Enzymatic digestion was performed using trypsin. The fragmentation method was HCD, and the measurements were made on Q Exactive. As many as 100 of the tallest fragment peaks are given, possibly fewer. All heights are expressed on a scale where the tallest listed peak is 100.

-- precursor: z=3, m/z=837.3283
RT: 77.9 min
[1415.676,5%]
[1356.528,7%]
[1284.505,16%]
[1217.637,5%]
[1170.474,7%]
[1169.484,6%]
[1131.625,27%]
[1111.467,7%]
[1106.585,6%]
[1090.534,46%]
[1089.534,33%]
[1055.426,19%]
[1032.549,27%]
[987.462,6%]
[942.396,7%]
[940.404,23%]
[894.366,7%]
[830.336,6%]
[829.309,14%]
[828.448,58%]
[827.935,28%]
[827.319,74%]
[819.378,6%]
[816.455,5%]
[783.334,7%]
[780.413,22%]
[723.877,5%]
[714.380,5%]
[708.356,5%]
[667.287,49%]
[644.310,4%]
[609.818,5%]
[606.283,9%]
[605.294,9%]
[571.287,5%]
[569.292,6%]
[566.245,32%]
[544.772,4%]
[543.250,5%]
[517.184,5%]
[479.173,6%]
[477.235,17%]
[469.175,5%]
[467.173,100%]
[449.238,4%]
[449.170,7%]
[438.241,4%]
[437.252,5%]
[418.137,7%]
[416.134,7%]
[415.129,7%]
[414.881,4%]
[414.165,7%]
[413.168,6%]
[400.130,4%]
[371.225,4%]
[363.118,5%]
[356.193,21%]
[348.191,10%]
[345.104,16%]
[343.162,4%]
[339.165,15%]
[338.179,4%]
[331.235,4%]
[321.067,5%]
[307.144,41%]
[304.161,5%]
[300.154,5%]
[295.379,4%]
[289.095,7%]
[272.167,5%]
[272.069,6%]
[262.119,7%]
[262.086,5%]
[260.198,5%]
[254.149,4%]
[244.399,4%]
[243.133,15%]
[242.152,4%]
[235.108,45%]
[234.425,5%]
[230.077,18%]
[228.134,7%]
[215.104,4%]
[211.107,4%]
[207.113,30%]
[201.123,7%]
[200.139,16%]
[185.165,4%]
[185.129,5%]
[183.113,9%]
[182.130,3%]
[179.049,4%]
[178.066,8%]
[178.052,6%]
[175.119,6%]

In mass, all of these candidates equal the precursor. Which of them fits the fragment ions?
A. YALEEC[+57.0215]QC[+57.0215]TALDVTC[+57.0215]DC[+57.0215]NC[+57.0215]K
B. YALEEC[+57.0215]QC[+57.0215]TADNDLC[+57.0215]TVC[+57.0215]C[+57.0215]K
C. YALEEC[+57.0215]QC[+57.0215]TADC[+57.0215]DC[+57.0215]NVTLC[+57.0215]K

The answer is B. Matching the b and y ions to the spectrum gives 8 for A, 15 for B and 8 for C.

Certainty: 99%
Peak identities: 183.113 int TV-H2O, 185.129 int AL, 201.123 int TV, 207.113 a(2), 230.077 int DN, 235.108 b(2), 243.133 int LE, 262.086 int C[+57.0215]T, 289.095 int C[+57.0215]Q, 307.144 y(2), 321.067 int C[+57.0215]C[+57.0215], 343.162 int NDL, 345.104 int DND, 348.191 b(3), 400.130 int EC[+57.0215]Q-H2O, 414.165 y(6)++, 418.137 int EC[+57.0215]Q, 449.238 a(4), 467.173 y(3), 477.235 b(4), 566.245 y(4), 606.283 b(5), 667.287 y(5), 827.319 y(6), 894.366 b(7), 940.404 y(7), 1055.426 y(8), 1169.484 y(9), 1284.505 y(10)